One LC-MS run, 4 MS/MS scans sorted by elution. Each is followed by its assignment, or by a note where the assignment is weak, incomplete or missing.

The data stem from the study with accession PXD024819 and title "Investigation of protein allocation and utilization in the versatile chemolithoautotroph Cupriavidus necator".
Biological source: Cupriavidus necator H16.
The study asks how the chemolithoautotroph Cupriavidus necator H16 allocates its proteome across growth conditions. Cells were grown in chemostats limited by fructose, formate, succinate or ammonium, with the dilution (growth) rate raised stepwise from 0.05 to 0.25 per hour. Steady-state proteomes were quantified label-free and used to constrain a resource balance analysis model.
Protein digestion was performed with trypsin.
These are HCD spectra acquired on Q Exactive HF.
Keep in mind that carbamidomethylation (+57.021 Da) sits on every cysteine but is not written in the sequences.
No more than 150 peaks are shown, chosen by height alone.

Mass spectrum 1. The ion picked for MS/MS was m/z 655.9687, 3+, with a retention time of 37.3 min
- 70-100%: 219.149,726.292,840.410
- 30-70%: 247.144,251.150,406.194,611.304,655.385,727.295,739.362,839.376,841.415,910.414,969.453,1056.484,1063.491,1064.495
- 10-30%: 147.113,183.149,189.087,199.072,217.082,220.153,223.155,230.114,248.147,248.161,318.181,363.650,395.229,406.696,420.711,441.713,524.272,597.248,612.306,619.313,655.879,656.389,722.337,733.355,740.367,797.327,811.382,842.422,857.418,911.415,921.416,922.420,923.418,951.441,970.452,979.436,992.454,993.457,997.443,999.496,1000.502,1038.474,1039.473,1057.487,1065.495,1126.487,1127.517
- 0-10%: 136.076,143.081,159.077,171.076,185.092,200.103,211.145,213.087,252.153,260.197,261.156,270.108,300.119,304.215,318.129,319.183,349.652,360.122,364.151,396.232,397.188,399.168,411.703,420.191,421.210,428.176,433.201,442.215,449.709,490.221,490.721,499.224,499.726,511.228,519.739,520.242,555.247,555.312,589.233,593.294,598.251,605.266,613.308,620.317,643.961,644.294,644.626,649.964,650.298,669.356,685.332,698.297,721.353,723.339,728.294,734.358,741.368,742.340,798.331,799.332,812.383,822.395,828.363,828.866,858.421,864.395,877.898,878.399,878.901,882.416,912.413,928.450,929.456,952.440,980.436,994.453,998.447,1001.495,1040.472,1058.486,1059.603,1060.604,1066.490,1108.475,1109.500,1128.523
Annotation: -
Possible identities: no peptide assigned
Neutral mass: 1964.884 Da

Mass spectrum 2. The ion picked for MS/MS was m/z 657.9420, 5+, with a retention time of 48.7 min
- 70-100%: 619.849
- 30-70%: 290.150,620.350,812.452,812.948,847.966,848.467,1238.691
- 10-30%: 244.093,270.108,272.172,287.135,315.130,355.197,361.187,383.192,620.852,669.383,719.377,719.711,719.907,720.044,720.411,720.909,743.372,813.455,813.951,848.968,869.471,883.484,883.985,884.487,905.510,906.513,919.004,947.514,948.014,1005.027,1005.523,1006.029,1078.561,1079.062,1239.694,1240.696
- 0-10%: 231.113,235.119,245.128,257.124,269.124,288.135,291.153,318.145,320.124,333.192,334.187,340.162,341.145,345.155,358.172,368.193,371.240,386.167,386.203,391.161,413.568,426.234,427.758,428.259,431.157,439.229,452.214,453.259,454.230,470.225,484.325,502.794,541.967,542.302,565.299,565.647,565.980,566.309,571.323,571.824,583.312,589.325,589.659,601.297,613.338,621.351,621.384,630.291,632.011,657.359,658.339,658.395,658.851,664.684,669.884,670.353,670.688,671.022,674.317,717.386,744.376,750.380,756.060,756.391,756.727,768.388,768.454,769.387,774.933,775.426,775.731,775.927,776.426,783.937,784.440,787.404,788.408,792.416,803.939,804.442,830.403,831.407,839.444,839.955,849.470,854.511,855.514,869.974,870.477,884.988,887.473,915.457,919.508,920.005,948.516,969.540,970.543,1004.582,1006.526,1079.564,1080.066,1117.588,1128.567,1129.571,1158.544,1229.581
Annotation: int(PH) at 235.119, int(N[Deamidated]GA) at 244.093, int(AGQ) at 257.124, int(GQT-H2O) at 269.124, int(PDG) at 270.108, y2 at 272.172, int(GQT) at 287.135, int(GQT) isotope at 288.135, b3 at 290.150, b3 isotope at 291.153, int(N[Deamidated]GAA) at 315.130, int(FN[Deamidated]G) at 320.124, a4 at 333.192, int(VPH) at 334.187, int(APDG) at 341.145, int(AGQT) at 358.172, b4 at 361.187, y3 at 371.240, int(PDGI) at 383.192, int(SIGQ) at 386.203, int(QFN[Deamidated]) at 391.161, y10+++ at 413.568, int(QTVP) at 426.234, y7++ at 453.259, int(PDGIS) at 470.225, y4 at 484.325, y8++ at 502.794, y14+++ at 541.967, y14+++ isotope at 542.302, y15+++ at 565.647, y15+++ isotope at 565.980, y15+++ 2nd isotope at 566.309, y9++ at 571.323, y9++ isotope at 571.824, int(PDGISI) at 583.312, y16+++ at 589.325, y16+++ isotope at 589.659, y10++ at 619.849, y10++ isotope at 620.350, y10++ 2nd isotope at 620.852, y10++ 3rd isotope at 621.351, y5 at 621.384, b7 at 630.291, y18+++ at 632.011, y11++ at 669.383, y11++ isotope at 669.884, y19+++ at 670.353, y19+++ isotope at 670.688, y19+++ 2nd isotope at 671.022, y20+++ at 719.377, y20+++ isotope at 719.711, y12++ at 719.907, y20+++ 2nd isotope at 720.044, y12++ isotope at 720.411, y12++ 2nd isotope at 720.909, b8 at 743.372, b8 isotope at 744.376, y6 at 768.454, y13-H2O++ at 774.933, y13-NH3++ at 775.426, y13-NH3++ isotope at 775.927, y13-NH3++ 2nd isotope at 776.426, y13++ at 783.937, y13++ isotope at 784.440, y14-NH3++ at 803.939, y14-NH3++ isotope at 804.442, y14++ at 812.452, y14++ isotope at 812.948, y14++ 2nd isotope at 813.455, y14++ 3rd isotope at 813.951, b9 at 830.403, b9 isotope at 831.407, y15++ at 847.966, y15++ isotope at 848.467, y15++ 2nd isotope at 848.968, y15++ 3rd isotope at 849.470, y16++ at 883.484, y16++ isotope at 883.985, y16++ 2nd isotope at 884.487, y16++ 3rd isotope at 884.988, y7 at 905.510, y7 isotope at 906.513, y17++ at 919.004, y17++ isotope at 919.508, y17++ 2nd isotope at 920.005, y18++ at 947.514, y18++ isotope at 948.014, y18++ 2nd isotope at 948.516, y8 at 1004.582, y19++ at 1005.027, y19++ isotope at 1005.523, y19++ 2nd isotope at 1006.029, y19++ 3rd isotope at 1006.526, y20++ at 1078.561, y20++ isotope at 1079.062, y20++ 2nd isotope at 1079.564, y20++ 3rd isotope at 1080.066, b12 at 1128.567, b12 isotope at 1129.571, y10 at 1238.691, y10 isotope at 1239.694, y10 2nd isotope at 1240.696
Possible identities:
#1 AAFAPDGISIGQFN[Deamidated]GAAAGQTVPHVHFHIVPR picked at isotope +2 [probable, 90%]
Intensity explained: 84% | Bonds covered: 24 of 31 | Protein's organism: Cupriavidus necator | Neutral mass: 3284.674 Da (M+2 peak) | Order not shown by the fragments: A1-F3, P5-G7, I10-Q12, P31-R32

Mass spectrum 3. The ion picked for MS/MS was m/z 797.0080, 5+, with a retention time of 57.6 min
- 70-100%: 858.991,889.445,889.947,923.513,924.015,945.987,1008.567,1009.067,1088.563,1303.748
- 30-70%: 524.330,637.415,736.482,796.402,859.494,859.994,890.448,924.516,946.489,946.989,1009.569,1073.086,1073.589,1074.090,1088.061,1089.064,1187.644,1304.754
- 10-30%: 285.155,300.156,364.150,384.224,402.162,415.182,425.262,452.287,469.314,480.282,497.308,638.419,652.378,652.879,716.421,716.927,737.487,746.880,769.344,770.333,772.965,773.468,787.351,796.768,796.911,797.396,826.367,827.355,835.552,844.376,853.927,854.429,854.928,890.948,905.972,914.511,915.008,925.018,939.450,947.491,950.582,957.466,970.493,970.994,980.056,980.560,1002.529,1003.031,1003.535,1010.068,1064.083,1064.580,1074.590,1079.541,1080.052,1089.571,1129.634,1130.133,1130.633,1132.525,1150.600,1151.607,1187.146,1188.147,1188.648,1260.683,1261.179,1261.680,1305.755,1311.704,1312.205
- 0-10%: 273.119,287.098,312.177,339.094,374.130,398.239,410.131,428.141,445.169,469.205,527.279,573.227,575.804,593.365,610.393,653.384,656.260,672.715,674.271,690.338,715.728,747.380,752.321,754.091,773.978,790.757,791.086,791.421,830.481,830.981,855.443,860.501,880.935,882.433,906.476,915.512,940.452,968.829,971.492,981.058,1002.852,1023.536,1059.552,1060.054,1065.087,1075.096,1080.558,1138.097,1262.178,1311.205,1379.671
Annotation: int(TGN) at 273.119, b3 at 287.098, int(IEG) at 300.156, y2 at 312.177, int(TFD) at 364.150, b4 at 374.130, int(DSAQ) at 402.162, int(DIEG) at 415.182, y3 at 425.262, b5-NH3 at 428.141, b5 at 445.169, int(PQQD) at 469.205, y4 at 524.330, b6 at 573.227, y5 at 637.415, y5 isotope at 638.419, y11++ at 652.378, y11++ isotope at 652.879, y11++ 2nd isotope at 653.384, b7-H2O at 656.260, y18+++ at 672.715, b7 at 674.271, y19+++ at 715.728, y12++ at 716.421, y12++ isotope at 716.927, y6 at 736.482, y6 isotope at 737.487, b8-H2O at 769.344, b8-NH3 at 770.333, y13++ at 772.965, y13++ isotope at 773.468, b8 at 787.351, b9-H2O at 826.367, b9-NH3 at 827.355, y14++ at 830.481, y14++ isotope at 830.981, y7 at 835.552, b9 at 844.376, y15++ at 858.991, y15++ isotope at 859.494, y15++ 2nd isotope at 859.994, y15++ 3rd isotope at 860.501, y16-H2O++ at 914.511, y16-H2O++ isotope at 915.008, y16-H2O++ 2nd isotope at 915.512, y16++ at 923.513, y16++ isotope at 924.015, y16++ 2nd isotope at 924.516, y16++ 3rd isotope at 925.018, b10-H2O at 939.450, b10-H2O isotope at 940.452, y8 at 950.582, b10 at 957.466, y17++ at 980.056, y17++ isotope at 980.560, y17++ 2nd isotope at 981.058, y18++ at 1008.567, y18++ isotope at 1009.067, y18++ 2nd isotope at 1009.569, y18++ 3rd isotope at 1010.068, y19-H2O++ at 1064.083, y19-H2O++ isotope at 1064.580, y19-H2O++ 2nd isotope at 1065.087, y19++ at 1073.086, y19++ isotope at 1073.589, y19++ 2nd isotope at 1074.090, y19++ 3rd isotope at 1074.590, y20++ at 1129.634, y20++ isotope at 1130.133, y20++ 2nd isotope at 1130.633, y21++ at 1187.146, y21++ isotope at 1187.644, y21++ 2nd isotope at 1188.147, y21++ 3rd isotope at 1188.648, y22++ at 1260.683, y22++ isotope at 1261.179, y22++ 2nd isotope at 1261.680, y22++ 3rd isotope at 1262.178, y11 at 1303.748, y11 isotope at 1304.754, y11 2nd isotope at 1305.755, y23++ at 1311.205, y23++ isotope at 1311.704, y23++ 2nd isotope at 1312.205
Possible identities:
#1 GNDSAQTLGITGNETFDIEGIEGDLKPQQDVVLVIHR picked at isotope +2 [confident, 98%]
Intensity explained: 60% | Bonds covered: 28 of 36 | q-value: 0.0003 | Protein's organism: Cupriavidus necator | Neutral mass: 3980.004 Da (M+2 peak) | Order not shown by the fragments: G1-D3, T11-E14, P27-Q29, H36-R37

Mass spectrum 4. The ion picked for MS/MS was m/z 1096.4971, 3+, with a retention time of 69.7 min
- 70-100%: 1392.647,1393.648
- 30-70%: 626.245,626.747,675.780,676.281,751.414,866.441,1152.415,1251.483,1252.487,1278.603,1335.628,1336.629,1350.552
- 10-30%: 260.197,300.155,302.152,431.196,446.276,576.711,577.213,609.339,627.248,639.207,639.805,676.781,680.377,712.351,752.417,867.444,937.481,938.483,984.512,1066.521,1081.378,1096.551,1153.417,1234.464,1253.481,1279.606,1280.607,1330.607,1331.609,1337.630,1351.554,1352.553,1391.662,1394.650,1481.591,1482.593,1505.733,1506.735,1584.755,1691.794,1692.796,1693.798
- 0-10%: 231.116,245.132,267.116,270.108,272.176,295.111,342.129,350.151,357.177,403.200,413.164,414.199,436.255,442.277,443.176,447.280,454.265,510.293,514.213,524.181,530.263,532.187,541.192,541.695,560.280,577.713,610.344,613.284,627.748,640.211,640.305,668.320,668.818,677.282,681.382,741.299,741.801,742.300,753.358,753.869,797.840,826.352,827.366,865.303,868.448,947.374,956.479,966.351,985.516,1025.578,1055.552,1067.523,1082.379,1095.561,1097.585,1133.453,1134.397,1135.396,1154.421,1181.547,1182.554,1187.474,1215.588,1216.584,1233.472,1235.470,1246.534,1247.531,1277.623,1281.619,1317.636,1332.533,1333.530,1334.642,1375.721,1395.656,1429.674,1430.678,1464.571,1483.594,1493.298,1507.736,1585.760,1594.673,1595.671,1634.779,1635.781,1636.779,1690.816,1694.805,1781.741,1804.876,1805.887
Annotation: int(VM) at 231.116, int(MI) at 245.132, y2 at 260.197, a2 at 267.116, int(GPD) at 270.108, b2 at 295.111, int(IGE) at 300.155, int(MIG) at 302.152, int(DPE) at 342.129, int(YW) at 350.151, int(GEIG) at 357.177, int(PDEA) at 413.164, int(MIGE) at 431.196, int(DPET) at 443.176, y3 at 446.276, y3 isotope at 447.280, int(PETDA) at 514.213, b4 at 524.181, y4 at 609.339, y4 isotope at 610.344, int(PETDAV) at 613.284, b5 at 639.207, y11++ at 639.805, b5 isotope at 640.211, y11++ isotope at 640.305, y12++ at 668.320, y12++ isotope at 668.818, y5 at 680.377, y5 isotope at 681.382, y6 at 751.414, y6 isotope at 752.417, b7 at 865.303, y7 at 866.441, y7 isotope at 867.444, y7 2nd isotope at 868.448, y8 at 937.481, y8 isotope at 938.483, b8 at 966.351, y9 at 1066.521, y9 isotope at 1067.523, b9 at 1081.378, b9 isotope at 1082.379, b10-H2O at 1134.397, b10-H2O isotope at 1135.396, b10 at 1152.415, b10 isotope at 1153.417, b10 2nd isotope at 1154.421, y10 at 1181.547, y10 isotope at 1182.554, b11-H2O at 1233.472, b11-NH3 at 1234.464, b11-NH3 isotope at 1235.470, b11 at 1251.483, b11 isotope at 1252.487, b11 2nd isotope at 1253.481, y11 at 1278.603, y11 isotope at 1279.606, y11 2nd isotope at 1280.607, y11 3rd isotope at 1281.619, b12-H2O at 1332.533, b12-NH3 at 1333.530, y12 at 1335.628, y12 isotope at 1336.629, y12 2nd isotope at 1337.630, b12 at 1350.552, b12 isotope at 1351.554, b12 2nd isotope at 1352.553, y13 at 1392.647, y13 isotope at 1393.648, y13 2nd isotope at 1394.650, y13 3rd isotope at 1395.656, b13-NH3 at 1464.571, b13 at 1481.591, b13 isotope at 1482.593, b13 2nd isotope at 1483.594, y14 at 1505.733, y14 isotope at 1506.735, y14 2nd isotope at 1507.736, b14 at 1594.673, b14 isotope at 1595.671, y15 at 1634.779, y15 isotope at 1635.781, y15 2nd isotope at 1636.779, y16 at 1691.794, y16 isotope at 1692.796, y16 2nd isotope at 1693.798, y16 3rd isotope at 1694.805, y17 at 1804.876, y17 isotope at 1805.887
Possible identities:
#1 M[Oxidation]FNDDPETDAVVMIGEIGGPDEAN[Deamidated]AAYWIK picked at isotope +2 [probable, 90%]
Intensity explained: 70% | Bonds covered: 25 of 29 | Protein's organism: Cupriavidus necator | Neutral mass: 3286.469 Da (M+2 peak) | Order not shown by the fragments: M1-F2, N3-D4, P6-E7, I29-K30